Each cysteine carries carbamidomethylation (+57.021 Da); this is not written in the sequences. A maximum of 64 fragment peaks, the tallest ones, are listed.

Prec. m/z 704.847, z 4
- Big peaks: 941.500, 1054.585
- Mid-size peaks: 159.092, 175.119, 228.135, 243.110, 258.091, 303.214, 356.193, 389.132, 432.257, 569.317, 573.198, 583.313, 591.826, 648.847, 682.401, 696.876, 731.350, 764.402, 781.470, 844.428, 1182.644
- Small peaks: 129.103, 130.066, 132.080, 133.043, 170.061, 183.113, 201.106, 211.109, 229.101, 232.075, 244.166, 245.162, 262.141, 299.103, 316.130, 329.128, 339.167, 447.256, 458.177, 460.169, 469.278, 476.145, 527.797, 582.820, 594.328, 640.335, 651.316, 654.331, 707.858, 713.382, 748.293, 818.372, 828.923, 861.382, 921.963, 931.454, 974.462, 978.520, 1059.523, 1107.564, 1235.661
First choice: [Carbamyl]-SMGGKEDLIWELLNQAQEHFGKDK
Confidence: less likely, 20%
Other candidates: SMGGK[Carbamyl]EDLIWELLNQAQEHFGKDK (less likely, 15%); another sequence or form (more likely than not, 65%)
The fragments leave the site open.
Fragment annotation, taking the likeliest candidate:
mz,ion
262.141,y2
447.256,y4
594.328,y5
1059.523,y9
651.316,y11^2+
707.858,y12^2+
764.402,y13^2+
828.923,y14^2+
921.963,y15^2+
748.293,b7
861.382,b8
974.462,b9
129.103,y1-18
713.382,y6-18
159.092,immonium W

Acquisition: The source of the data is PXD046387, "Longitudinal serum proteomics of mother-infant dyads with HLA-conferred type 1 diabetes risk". Organism: Homo sapiens. Proteolytic enzyme: trypsin. Spectra from Q Exactive HF, fragmentation method HCD.